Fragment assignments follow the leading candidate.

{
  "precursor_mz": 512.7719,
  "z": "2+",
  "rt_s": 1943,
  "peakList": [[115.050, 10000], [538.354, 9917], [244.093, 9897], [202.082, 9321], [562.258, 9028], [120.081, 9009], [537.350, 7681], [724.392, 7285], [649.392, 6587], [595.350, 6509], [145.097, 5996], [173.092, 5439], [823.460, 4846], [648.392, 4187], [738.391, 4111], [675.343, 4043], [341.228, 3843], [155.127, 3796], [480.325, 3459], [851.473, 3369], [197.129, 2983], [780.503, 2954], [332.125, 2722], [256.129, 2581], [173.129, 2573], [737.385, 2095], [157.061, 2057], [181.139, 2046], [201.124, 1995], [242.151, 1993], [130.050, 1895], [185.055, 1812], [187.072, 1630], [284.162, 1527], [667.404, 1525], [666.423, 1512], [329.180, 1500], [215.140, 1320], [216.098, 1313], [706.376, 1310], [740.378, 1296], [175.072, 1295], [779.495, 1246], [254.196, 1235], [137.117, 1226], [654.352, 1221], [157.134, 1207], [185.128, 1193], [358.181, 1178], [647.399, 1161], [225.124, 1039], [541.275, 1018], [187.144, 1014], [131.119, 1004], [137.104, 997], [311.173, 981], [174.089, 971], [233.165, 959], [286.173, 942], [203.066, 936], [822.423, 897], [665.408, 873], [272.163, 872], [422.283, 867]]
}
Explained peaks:
y1 +R(+6.02)	181.139
y4 +SIV	480.325
y5 +D	595.350
y6 +E	724.392
y7 +V	823.460
b2 +SN	202.082
y6-H2O	706.376
b2-NH3	185.055
a2	174.089
Top candidate: SNVEDSIVR(+6.02)
Estimated probability: 99%
Modifications: a heavy SILAC label on R9; Chemical formula: C35[13C]6H71N13O17; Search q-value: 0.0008; Protein match: Cullin-5 (CUL5, Q93034); Species: Homo sapiens

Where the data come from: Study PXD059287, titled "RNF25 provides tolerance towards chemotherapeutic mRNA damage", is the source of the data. This sample is of Homo sapiens origin. Experimental condition: strain: HAP1; material: cells; dose: 5 µM; time: 4 hours; extract: diGly (ubiquitin remnant) peptide enrichment. Digestion was done with trypsin. Instrument and fragmentation method: Q Exactive Plus, HCD.